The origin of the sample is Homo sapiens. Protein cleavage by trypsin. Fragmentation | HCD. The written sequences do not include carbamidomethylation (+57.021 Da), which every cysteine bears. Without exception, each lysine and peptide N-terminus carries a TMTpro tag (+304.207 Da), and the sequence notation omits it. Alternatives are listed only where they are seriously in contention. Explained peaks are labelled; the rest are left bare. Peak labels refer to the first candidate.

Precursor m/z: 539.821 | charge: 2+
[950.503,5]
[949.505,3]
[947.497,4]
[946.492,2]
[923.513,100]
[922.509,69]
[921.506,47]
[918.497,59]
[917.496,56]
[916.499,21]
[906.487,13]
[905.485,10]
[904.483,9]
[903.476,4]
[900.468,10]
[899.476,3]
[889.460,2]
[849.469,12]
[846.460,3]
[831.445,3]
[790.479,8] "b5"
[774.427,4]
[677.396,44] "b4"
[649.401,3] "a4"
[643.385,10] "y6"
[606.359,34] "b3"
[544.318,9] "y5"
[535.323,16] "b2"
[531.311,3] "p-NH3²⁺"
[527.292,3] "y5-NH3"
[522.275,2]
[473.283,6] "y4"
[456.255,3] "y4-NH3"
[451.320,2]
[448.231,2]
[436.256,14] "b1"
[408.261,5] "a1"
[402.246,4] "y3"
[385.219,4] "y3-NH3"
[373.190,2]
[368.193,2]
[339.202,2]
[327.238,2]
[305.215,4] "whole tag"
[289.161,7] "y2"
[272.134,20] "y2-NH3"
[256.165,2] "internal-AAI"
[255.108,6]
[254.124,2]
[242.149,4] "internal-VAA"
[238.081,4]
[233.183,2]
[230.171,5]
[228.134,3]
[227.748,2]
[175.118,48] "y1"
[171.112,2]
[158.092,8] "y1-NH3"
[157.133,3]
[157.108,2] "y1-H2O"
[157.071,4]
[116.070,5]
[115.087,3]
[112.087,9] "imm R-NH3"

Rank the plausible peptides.
MVAAINR
Estimated probability: 99%
Competing matches: -

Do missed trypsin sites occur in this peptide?
Zero.

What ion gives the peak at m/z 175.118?
The peak at m/z 175.118 comes from y1, that is, the last residue (R), charge 1+.

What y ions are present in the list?
y1, y2, y3, y4, y5 and y6.

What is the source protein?
Mitochondrial disaggregase (CLPB, Q9H078), residues 172 to 178.